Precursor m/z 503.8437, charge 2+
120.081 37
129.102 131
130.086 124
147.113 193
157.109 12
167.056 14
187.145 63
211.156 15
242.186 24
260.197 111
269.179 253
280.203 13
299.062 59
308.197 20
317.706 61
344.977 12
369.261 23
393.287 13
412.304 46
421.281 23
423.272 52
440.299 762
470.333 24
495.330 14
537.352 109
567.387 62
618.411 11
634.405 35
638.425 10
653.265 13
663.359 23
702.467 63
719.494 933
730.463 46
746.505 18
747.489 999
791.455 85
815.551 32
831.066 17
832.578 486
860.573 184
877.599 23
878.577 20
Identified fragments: 147.113 (y1+), 260.197 (y2+), 470.333 (y4+), 567.387 (y5+), 638.425 (y6+), 369.261 (b3+), 440.299 (b4+), 537.352 (b5+), 269.179 (b5++), 634.405 (b6+), 317.706 (b6++), 747.489 (b7+), 860.573 (b8+), 129.102 (y1-H2O+), 130.086 (y1-NH3+), 242.186 (y2-H2O+), 423.272 (b4-NH3+), 730.463 (b7-NH3+), 412.304 (a4+), 719.494 (a7+), 832.578 (a8+), 495.330 (parent-NH3++), 308.197 (internal PPL), 421.281 (internal PPLI)
Likeliest peptide: RVIAPPLIK
How sure: 0.99
Explained intensity: 90%; Backbone bonds with an ion: 6 of 8; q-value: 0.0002; Source protein: Leucine-rich repeat-containing protein 20 (LRRC20, Q8TCA0); Protein positions: 161-169; Protein's organism: Homo sapiens; Order not fixed by the main ion series: R1-I3

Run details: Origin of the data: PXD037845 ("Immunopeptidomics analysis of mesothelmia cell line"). Sample source (organism): Homo sapiens. Note that the peptides were measured with no protease digestion. The instrument in this experiment was Orbitrap Fusion.